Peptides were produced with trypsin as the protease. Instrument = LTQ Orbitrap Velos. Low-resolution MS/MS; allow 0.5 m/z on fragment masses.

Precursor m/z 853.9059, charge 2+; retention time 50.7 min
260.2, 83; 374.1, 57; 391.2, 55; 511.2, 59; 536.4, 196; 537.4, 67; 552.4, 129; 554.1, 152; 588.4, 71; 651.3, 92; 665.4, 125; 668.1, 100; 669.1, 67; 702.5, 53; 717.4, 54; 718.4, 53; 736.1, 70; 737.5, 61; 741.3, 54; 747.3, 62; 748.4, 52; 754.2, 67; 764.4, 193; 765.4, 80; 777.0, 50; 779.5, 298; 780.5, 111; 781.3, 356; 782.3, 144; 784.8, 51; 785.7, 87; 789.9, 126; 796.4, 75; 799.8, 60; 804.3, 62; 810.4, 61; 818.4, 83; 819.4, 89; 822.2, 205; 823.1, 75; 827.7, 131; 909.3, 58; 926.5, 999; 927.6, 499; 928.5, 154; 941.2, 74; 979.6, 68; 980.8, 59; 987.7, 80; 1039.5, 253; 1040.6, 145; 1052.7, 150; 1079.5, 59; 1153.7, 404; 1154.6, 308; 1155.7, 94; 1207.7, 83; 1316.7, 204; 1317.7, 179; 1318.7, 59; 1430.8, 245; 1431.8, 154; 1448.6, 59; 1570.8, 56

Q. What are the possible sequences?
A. M(ox)ENYNIFNEYILK
P(correct): 0.99
Alternatives: nothing close

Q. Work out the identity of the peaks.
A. 260.2 (y2), 374.1 (b3-NH3), 391.2 (b3), 536.4 (y4), 537.4 (y4 isotope), 554.1 (b4), 651.3 (b5-NH3), 665.4 (y5), 764.4 (b6-NH3), 765.4 (b6-NH3 isotope), 779.5 (y6), 781.3 (b6), 782.3 (b6 isotope), 926.5 (y7), 927.6 (y7 isotope), 1039.5 (y8), 1040.6 (y8 isotope), 1153.7 (y9), 1154.6 (y9 isotope), 1316.7 (y10), 1317.7 (y10 isotope), 1430.8 (y11), 1431.8 (y11 isotope)

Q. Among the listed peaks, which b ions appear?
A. b3, b4 and b6.

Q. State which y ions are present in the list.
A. y2, y4, y5, y6, y7, y8, y9, y10 and y11.

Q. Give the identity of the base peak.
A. At m/z 926.5 the ion is y7, which denotes the last 7 residues (FNEYILK), charge 1+.